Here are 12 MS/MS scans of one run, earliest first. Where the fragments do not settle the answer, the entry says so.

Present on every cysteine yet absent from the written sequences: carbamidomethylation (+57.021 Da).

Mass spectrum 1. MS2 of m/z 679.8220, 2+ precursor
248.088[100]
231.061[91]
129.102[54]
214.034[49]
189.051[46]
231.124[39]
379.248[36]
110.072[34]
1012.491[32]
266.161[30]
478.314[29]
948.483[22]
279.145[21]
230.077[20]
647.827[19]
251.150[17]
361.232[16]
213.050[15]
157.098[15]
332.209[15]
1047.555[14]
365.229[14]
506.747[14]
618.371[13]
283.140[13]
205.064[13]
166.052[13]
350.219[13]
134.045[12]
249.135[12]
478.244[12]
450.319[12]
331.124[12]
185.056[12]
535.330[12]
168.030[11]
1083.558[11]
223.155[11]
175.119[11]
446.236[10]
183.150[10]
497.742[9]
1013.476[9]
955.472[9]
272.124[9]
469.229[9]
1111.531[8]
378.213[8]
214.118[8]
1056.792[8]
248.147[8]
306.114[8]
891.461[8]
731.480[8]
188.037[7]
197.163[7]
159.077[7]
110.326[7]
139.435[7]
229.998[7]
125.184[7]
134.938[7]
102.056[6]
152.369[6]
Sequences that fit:
  KHIVGM(ox)TGDGVND: high, 99%
Ions assigned:
110.072	H immonium
129.102	int(VG-28)
134.045	y1
157.098	int(VG)
159.077	int(TG)
205.064	int(GM(ox))
214.118	int(VN)
223.155	int(HI-28)
230.077	y2-18
231.061	y2-17
248.088	y2
248.147	b2-18
249.135	b2-17
251.150	int(HI)
266.161	b2
272.124	int(DGV)
306.114	int(GM(ox)T)
331.124	int(TGDG)
350.219	int(HIV)
361.232	b3-18
379.248	b3
450.319	a4
469.229	b9-18^2
478.244	b9^2
478.314	b4
497.742	b10-18^2
506.747	b10^2
535.330	b5
618.371	b6-64
647.827	p-64^2
955.472	b9
1012.491	b10
1047.555	b11-64

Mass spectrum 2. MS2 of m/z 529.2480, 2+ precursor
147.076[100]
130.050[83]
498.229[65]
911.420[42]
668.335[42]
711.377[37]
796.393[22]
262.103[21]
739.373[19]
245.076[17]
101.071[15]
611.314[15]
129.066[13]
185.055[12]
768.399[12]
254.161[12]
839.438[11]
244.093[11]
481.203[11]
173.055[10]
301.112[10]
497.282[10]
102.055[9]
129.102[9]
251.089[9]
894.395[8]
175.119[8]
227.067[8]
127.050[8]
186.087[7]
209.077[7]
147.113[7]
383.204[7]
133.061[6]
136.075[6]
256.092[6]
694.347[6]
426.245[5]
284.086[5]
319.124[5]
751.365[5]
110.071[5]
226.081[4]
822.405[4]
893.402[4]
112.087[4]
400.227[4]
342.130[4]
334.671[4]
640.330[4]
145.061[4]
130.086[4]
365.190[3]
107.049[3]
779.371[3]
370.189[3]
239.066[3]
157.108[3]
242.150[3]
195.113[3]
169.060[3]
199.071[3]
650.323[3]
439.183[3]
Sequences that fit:
  RPEDIGAGDQ: high, 99%
Ions assigned:
101.071	Q immonium
102.055	E immonium
112.087	R-17 immonium
129.066	y1-18
130.050	y1-17
145.061	int(GD-28)
147.076	y1
173.055	int(GD)
186.087	int(GAG)
242.150	int(IGA)
244.093	y2-18
245.076	y2-17
254.161	b2
262.103	y2
301.112	y3-18
319.124	y3
334.671	b6^2
342.130	int(PED)
365.190	b3-18
370.189	b7^2
383.204	b3
481.203	b4-17
498.229	b4
611.314	b5
650.323	b6-18
668.335	b6
711.377	a7
739.373	b7
768.399	a8
779.371	b8-17
796.393	b8
893.402	b9-18
894.395	b9-17
911.420	b9

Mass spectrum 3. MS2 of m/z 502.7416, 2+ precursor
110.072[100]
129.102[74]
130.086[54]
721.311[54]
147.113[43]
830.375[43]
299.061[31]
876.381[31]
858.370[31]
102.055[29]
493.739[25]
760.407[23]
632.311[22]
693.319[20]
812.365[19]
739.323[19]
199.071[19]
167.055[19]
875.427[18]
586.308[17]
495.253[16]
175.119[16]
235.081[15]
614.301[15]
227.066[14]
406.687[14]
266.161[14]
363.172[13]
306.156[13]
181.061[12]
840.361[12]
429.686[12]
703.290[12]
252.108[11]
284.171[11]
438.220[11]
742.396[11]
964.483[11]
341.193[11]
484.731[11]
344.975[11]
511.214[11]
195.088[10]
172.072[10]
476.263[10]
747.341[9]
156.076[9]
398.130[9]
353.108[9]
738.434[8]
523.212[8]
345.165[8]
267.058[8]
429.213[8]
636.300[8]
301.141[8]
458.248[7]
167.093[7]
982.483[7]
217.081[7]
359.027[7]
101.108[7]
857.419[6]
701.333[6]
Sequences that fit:
  EDGNILGHK with a sodium ion in place of a proton (+21.982 Da); the site is not settled: medium, 80%
  ESFKGDGHK: very low, 10%
Ions assigned (best match):
101.108	K immonium
102.055	a1
110.072	H immonium
129.102	y1-18
130.086	y1-17
147.113	y1
266.161	y2-18
267.058	b2
284.171	y2
341.193	y3
429.213	y8-18^2
429.686	b8^2
438.220	y8^2
493.739	p-18^2
693.319	a7
721.311	b7
830.375	a8
840.361	b8-18
857.419	y8-18
858.370	b8
875.427	y8

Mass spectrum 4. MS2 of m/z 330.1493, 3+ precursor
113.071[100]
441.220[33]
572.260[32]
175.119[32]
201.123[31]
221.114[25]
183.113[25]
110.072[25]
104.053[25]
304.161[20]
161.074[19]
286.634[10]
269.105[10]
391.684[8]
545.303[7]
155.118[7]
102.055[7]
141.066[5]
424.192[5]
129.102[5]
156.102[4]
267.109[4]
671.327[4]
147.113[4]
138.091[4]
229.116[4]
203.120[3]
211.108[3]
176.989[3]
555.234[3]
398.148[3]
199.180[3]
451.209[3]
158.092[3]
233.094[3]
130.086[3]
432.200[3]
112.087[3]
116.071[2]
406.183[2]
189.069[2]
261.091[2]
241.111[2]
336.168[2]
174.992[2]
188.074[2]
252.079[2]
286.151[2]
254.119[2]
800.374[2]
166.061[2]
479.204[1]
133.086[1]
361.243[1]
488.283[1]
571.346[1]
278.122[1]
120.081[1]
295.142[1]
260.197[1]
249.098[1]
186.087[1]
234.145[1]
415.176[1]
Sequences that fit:
  GMEVMHER: high, 99%
Ions assigned:
102.055	E immonium
104.053	M immonium
110.072	H immonium
112.087	R-17 immonium
158.092	y1-17
161.074	a2
175.119	y1
189.069	b2
201.123	int(EV-28)
211.108	int(EV-18)
221.114	y3^2
229.116	int(EV)
233.094	int(ME-28)
241.111	int(MH-28)
249.098	int(HE-18)
261.091	int(ME)
267.109	int(HE)
269.105	int(MH)
278.122	y4-17^2
286.151	y2-18
286.634	y4^2
304.161	y2
336.168	y5^2
391.684	y6-18^2
398.148	int(MHE)
424.192	y3-17
441.220	y3
555.234	y4-17
572.260	y4
671.327	y5
800.374	y6

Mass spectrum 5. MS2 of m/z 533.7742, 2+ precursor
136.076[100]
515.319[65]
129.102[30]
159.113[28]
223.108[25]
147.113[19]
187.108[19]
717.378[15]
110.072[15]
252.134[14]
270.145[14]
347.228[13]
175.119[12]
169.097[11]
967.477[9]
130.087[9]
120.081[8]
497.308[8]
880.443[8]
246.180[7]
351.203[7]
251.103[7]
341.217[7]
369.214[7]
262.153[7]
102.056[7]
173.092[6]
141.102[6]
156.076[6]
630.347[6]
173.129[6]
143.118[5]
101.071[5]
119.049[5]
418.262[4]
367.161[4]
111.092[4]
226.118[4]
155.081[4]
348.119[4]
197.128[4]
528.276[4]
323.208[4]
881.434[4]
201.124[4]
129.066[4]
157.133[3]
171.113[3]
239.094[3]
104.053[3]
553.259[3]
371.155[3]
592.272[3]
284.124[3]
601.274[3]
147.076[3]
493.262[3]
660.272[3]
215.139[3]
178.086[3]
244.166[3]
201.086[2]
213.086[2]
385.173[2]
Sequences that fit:
  VSYSDPATVK: high, 99%
Ions assigned:
129.102	y1-18
130.087	y1-17
136.076	Y immonium
147.113	y1
155.081	int(AT-18)
159.113	a2
169.097	b2-18
173.092	int(AT)
173.129	int(TV-28)
187.108	b2
201.124	int(TV)
213.086	int(DP)
223.108	int(SY-28)
246.180	y2
251.103	int(SY)
252.134	int(PAT-18)
270.145	int(PAT)
284.124	int(DPA)
347.228	y3
369.214	int(PATV)
371.155	int(SDPA)
385.173	int(DPAT)
418.262	y4
497.308	y5-18
515.319	y5
630.347	y6
717.378	y7
880.443	y8
967.477	y9

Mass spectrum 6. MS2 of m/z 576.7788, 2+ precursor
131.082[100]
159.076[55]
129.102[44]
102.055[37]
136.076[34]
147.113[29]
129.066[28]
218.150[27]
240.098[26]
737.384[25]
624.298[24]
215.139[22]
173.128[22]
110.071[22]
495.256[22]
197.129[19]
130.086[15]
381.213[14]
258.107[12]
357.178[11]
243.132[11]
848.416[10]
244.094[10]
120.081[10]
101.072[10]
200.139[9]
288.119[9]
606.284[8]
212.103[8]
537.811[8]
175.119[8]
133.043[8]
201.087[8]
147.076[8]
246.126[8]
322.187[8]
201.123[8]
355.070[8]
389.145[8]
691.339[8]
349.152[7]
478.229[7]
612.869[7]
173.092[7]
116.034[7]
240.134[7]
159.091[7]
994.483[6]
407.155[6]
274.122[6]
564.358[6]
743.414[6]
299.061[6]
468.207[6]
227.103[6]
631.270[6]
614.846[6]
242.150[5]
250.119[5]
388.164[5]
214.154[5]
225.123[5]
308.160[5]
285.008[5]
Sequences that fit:
  SAEQLENYAK: high, 99%
Ions assigned:
101.072	Q immonium
102.055	E immonium
129.102	y1-18
130.086	y1-17
131.082	a2
136.076	Y immonium
147.113	y1
159.076	b2
173.092	int(AE-28)
200.139	y2-18
201.087	int(AE)
201.123	y2-17
214.154	int(QL-28)
215.139	int(LE-28)
218.150	y2
225.123	int(LE-18)
240.098	int(EQ-18)
242.150	int(QL)
243.132	int(LE)
244.094	int(EN)
258.107	int(EQ)
288.119	b3
349.152	int(NYA)
357.178	int(LEN)
381.213	y3
389.145	int(ENY-18)
407.155	int(ENY)
478.229	y4-17
495.256	y4
606.284	y5-18
624.298	y5
737.384	y6
848.416	y7-17
994.483	y8

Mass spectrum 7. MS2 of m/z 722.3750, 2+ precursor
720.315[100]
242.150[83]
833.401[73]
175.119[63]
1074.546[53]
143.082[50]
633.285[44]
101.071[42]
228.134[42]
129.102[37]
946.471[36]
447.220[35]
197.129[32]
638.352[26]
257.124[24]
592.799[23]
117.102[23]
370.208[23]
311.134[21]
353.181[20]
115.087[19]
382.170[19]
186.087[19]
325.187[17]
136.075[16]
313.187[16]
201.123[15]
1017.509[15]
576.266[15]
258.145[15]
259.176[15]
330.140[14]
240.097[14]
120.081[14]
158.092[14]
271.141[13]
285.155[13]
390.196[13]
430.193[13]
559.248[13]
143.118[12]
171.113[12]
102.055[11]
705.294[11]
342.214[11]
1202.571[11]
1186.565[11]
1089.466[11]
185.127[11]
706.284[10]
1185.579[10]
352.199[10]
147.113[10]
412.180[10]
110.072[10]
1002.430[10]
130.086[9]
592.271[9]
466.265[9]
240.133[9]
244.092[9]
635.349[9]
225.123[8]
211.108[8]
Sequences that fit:
  AAVQGAILSGEGNEK: high, 99%
Ions assigned:
101.071	Q immonium
102.055	E immonium
115.087	a2
129.102	y1-18
130.086	y1-17
143.082	b2
143.118	int(AV-28)
147.113	y1
158.092	int(QG-28)
171.113	int(AV)
185.127	int(AI)
186.087	int(QG)
201.123	int(LS)
228.134	int(VQ)
242.150	b3
244.092	int(NE)
257.124	int(QGA)
258.145	y2-18
285.155	int(VQG)
342.214	a4
352.199	b4-18
353.181	b4-17
370.208	b4
390.196	y3
430.193	y4-17
447.220	y4
576.266	y5
592.799	y12-18^2
633.285	y6
720.315	y7
833.401	y8
1074.546	y11
1185.579	y12-17

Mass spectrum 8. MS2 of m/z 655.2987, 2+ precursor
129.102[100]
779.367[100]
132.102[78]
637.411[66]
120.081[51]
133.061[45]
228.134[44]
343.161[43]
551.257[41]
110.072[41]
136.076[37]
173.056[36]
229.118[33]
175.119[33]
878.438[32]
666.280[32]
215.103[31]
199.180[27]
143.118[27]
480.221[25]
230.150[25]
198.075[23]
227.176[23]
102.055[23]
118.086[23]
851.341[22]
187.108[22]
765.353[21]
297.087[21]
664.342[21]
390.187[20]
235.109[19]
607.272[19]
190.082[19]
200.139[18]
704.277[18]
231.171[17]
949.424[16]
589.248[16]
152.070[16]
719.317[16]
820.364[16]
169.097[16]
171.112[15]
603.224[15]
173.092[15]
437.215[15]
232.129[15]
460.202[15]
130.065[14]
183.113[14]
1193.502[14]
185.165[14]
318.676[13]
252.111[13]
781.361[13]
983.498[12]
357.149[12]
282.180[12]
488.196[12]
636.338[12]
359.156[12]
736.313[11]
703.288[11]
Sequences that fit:
  GGLDFTKDDENV: high, 99%
Ions assigned:
102.055	E immonium
118.086	y1
120.081	F immonium
200.139	a3
215.103	y2-17
228.134	b3
232.129	y2
343.161	b4
719.317	y6
820.364	y7
949.424	b9

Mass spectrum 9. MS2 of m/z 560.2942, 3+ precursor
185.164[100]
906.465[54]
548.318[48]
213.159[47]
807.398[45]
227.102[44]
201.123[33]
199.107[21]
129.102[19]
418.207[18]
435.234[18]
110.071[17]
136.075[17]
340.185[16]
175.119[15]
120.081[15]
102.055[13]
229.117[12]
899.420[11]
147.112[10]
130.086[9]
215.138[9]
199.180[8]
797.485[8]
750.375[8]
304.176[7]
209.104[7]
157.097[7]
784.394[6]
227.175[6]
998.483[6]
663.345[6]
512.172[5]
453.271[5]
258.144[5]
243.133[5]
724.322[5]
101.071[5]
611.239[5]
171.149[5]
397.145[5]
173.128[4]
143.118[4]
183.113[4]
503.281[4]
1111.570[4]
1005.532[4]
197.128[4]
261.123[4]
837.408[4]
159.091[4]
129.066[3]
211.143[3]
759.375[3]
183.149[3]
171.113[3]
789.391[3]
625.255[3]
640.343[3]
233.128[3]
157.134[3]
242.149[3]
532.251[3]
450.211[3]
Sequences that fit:
  VEPEILVDGSHDIQK: high, 98%
Ions assigned:
101.071	Q immonium
102.055	E immonium
110.071	H immonium
129.102	y1-18
130.086	y1-17
147.112	y1
201.123	a2
229.117	b2
258.144	y2-17
450.211	y8^2
503.281	y4
640.343	y5
784.394	y7
899.420	y8
998.483	y9
1111.570	y10

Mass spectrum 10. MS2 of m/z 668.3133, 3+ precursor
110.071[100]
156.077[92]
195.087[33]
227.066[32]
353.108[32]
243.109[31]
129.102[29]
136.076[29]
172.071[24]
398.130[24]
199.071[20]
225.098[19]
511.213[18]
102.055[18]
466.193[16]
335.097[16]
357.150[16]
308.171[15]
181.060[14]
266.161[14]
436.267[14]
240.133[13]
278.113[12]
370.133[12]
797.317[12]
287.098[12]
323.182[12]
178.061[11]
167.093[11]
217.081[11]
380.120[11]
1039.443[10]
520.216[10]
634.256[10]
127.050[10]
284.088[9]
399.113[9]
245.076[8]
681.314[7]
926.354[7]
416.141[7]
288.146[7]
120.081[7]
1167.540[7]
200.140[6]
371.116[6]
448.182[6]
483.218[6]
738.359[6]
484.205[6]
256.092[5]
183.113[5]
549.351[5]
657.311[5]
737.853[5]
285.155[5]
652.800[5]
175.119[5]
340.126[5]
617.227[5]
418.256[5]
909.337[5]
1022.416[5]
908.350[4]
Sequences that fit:
  EDGNILGHKLEYNYNSH: high, 99%
Ions assigned:
102.055	a1
110.071	H immonium
136.076	Y immonium
156.077	y1
167.093	int(GH-28)
172.071	int(GN)
195.087	int(GH)
217.081	a2
225.098	y2-18
227.066	b2-18
243.109	y2
245.076	b2
266.161	int(HK)
278.113	int(YN)
284.088	b3-18
285.155	int(GNI)
287.098	int(DGN)
308.171	int(LGH)
323.182	int(GHK)
340.126	y3-17
357.150	y3
398.130	b4-18
399.113	b4-17
416.141	b4
436.267	int(LGHK)
511.213	b5-18
520.216	y4
617.227	y5-17
634.256	y5
652.800	y10^2
681.314	y11^2
737.853	y12^2
738.359	y12^2 isotope
797.317	y6
908.350	y7-18
909.337	y7-17
926.354	y7
1022.416	y8-17
1039.443	y8
1167.540	y9

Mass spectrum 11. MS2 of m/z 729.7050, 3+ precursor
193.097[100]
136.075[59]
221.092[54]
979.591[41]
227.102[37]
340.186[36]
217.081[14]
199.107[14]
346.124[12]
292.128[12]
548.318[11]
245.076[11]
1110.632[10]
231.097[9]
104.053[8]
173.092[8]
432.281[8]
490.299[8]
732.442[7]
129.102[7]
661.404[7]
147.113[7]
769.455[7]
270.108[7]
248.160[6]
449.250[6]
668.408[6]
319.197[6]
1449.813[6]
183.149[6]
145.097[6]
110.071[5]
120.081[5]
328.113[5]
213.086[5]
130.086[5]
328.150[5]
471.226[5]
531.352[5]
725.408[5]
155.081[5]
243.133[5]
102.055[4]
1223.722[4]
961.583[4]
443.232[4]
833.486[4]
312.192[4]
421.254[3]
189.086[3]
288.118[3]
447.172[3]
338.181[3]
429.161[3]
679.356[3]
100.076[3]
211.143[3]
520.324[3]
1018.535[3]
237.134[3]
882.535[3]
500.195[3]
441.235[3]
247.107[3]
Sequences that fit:
  GYATDETPELMPLTHVLATK: high, 99%
Ions assigned:
102.055	E immonium
104.053	M immonium
110.071	H immonium
129.102	y1-18
130.086	y1-17
136.075	Y immonium
145.097	int(AT-28)
147.113	y1
155.081	int(AT-18)
173.092	int(AT)
183.149	int(PL-28)
189.086	int(TD-28)
193.097	a2
199.107	int(TP)
211.143	int(PL)
213.086	int(ET-18)
217.081	int(TD)
221.092	b2
227.102	int(PE)
231.097	int(ET)
237.134	int(HV)
243.133	int(EL)
245.076	int(DE)
248.160	y2
270.108	int(ATD-18)
288.118	int(ATD)
292.128	b3
312.192	int(PLT)
319.197	y3
328.113	int(TDE-18)
328.150	int(ETP)
338.181	int(THV)
340.186	int(PEL)
346.124	int(TDE)
421.254	int(HVLA)
432.281	y4
441.235	int(TPEL)
443.232	int(MPLT)
447.172	int(TDET)
449.250	int(PLTH)
471.226	int(PELM)
490.299	y9^2
531.352	y5
548.318	int(PLTHV)
661.404	int(PLTHVL)
668.408	y6
725.408	y13^2
769.455	y7
882.535	y8
961.583	y9-18
979.591	y9
1110.632	y10
1223.722	y11
1449.813	y13

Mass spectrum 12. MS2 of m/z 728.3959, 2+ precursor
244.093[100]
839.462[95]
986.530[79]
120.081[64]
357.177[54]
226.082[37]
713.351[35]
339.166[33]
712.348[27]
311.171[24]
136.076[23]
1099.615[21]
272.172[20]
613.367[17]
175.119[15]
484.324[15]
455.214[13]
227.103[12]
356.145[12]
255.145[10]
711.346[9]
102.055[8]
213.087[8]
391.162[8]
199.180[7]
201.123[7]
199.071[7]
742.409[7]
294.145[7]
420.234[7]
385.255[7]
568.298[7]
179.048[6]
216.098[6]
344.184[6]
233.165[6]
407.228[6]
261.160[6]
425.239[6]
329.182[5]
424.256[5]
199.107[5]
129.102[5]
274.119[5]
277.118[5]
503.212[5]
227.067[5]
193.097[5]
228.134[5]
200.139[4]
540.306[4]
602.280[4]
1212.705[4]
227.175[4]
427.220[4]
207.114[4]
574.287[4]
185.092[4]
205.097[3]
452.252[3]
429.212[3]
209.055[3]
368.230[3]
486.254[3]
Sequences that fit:
  ENLIFPEEVLPR: high, 99%
Ions assigned:
102.055	a1
120.081	F immonium
175.119	y1
199.107	int(PE-28)
199.180	int(LI-28)
200.139	int(NL-28)
216.098	a2
226.082	b2-18
227.067	b2-17
227.103	int(PE)
227.175	int(LI)
228.134	int(NL)
233.165	int(IF-28)
244.093	b2
255.145	y2-17
261.160	int(IF)
272.172	y2
329.182	a3
339.166	b3-18
356.145	int(PEE)
357.177	b3
368.230	y3-17
385.255	y3
420.234	y7^2
452.252	b4-18
455.214	int(PEEV)
484.324	y4
503.212	int(FPEE)
568.298	int(PEEVL)
613.367	y5
742.409	y6
839.462	y7
986.530	y8
1099.615	y9
1212.705	y10

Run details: This one is from Arabidopsis thaliana. Sample conditions: genotype: FER-GFP transgenic; treatment: FER-GFP pull-down. The digest was prepared with trypsin. Measured on Q Exactive Plus (HCD).